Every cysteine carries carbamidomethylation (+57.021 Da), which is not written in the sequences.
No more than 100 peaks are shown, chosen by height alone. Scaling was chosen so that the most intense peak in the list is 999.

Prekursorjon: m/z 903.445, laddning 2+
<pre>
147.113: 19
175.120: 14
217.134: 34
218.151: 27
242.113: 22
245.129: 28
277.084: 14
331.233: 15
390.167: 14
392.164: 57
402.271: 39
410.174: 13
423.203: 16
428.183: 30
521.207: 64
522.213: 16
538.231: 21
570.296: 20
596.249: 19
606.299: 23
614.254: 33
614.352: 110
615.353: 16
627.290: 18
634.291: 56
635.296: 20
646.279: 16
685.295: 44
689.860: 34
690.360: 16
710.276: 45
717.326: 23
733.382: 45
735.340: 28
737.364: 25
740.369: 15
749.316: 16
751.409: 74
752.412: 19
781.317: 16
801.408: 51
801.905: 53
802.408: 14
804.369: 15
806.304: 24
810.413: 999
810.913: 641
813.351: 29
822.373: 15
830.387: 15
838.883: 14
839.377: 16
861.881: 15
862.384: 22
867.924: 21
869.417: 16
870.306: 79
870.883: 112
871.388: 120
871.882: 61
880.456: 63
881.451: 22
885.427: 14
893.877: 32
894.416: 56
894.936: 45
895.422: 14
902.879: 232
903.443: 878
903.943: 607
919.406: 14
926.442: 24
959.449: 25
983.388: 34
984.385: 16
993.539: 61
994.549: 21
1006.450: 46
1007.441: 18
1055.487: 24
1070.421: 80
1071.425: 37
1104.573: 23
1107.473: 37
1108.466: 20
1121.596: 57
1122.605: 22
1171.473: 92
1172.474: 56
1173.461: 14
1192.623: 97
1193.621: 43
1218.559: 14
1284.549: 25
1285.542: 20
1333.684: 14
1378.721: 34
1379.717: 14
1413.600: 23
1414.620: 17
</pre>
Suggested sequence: ADPGSWAQLEHPDALAK (high, 99%)
PTMs: none
Observed mass: 1804.875 Da
Order taken from the database: P3-G4, P12-D13
Peaks accounted for:
m/z 147.113: y1+
m/z 218.151: y2+
m/z 242.113: int PGS
m/z 331.233: y3+
m/z 402.271: y4+
m/z 410.174: b5-H2O+
m/z 428.183: b5+
m/z 596.249: b6-H2O+
m/z 614.254: b6+
m/z 614.352: y6+
m/z 615.353: y6+ M+1
m/z 627.290: int PGSWAQ
m/z 685.295: b7+
m/z 689.860: y12++
m/z 690.360: y12++ M+1
m/z 733.382: y13++
m/z 751.409: y7+
m/z 752.412: y7+ M+1
m/z 801.408: y15-H2O++
m/z 801.905: y15-H2O++ M+1
m/z 802.408: y15-H2O++ M+2
m/z 810.413: y15++
m/z 810.913: y15++ M+1
m/z 813.351: b8+
m/z 830.387: b16++
m/z 867.924: y16++
m/z 880.456: y8+
m/z 894.936: precursor-NH3++
m/z 903.443: precursor++
m/z 903.943: precursor++ M+1
m/z 926.442: b9+
m/z 993.539: y9+
m/z 994.549: y9+ M+1
m/z 1055.487: b10+
m/z 1104.573: y10-NH3+
m/z 1121.596: y10+
m/z 1122.605: y10+ M+1
m/z 1192.623: y11+
m/z 1193.621: y11+ M+1
m/z 1378.721: y12+
m/z 1379.717: y12+ M+1

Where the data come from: The fragments were produced by HCD. Material: synthetic peptides.